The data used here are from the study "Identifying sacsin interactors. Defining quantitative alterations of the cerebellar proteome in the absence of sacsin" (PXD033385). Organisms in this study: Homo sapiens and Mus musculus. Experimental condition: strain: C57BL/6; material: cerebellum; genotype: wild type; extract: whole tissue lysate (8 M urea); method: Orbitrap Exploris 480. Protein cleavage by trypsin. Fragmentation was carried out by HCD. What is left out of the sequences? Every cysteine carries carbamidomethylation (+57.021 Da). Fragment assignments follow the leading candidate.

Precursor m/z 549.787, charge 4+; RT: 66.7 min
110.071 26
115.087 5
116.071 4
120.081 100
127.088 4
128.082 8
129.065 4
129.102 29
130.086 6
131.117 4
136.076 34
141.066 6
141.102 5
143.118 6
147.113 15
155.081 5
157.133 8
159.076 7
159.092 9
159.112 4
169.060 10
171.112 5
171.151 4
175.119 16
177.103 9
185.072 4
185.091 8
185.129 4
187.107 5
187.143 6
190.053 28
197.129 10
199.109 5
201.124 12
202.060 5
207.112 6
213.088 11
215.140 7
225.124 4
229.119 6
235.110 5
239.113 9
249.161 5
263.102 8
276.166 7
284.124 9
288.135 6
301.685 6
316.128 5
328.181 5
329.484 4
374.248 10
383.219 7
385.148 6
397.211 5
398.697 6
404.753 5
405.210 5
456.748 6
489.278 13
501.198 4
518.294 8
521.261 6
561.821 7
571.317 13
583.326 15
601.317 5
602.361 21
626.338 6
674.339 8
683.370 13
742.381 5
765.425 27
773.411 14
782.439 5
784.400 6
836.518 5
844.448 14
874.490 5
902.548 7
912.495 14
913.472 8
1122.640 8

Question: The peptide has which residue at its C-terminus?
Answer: K = lysine.

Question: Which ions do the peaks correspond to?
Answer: {"147.113": "y1+ +K", "374.248": "y3+ +AR", "489.278": "y4+ +D", "602.361": "y5+ +L", "301.685": "y5++", "765.425": "y6+ +Y", "383.219": "y6++", "912.495": "y7+ +F", "456.748": "y7++", "1122.640": "y9+ +PL", "561.821": "y9++", "683.370": "y11++ +KD", "782.439": "y13++ +VV", "874.490": "y15++ +PS", "583.326": "y15+++", "129.102": "y1-H2O+", "130.086": "y1-NH3+", "169.060": "b2-H2O+", "316.128": "b3-H2O+", "159.076": "a2+", "159.112": "internal-SV-CO", "185.091": "internal-PS", "187.107": "internal-SV", "201.124": "internal-LD-CO", "213.088": "internal-DP", "229.119": "internal-LD", "235.110": "internal-FD-CO", "263.102": "internal-FD", "120.081": "imm. F", "136.076": "imm. Y"}

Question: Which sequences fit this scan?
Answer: EGFDPSVVKDPLFYLDARK
How sure: firm

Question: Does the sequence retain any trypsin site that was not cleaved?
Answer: Uncut after K9 and R18; total 2.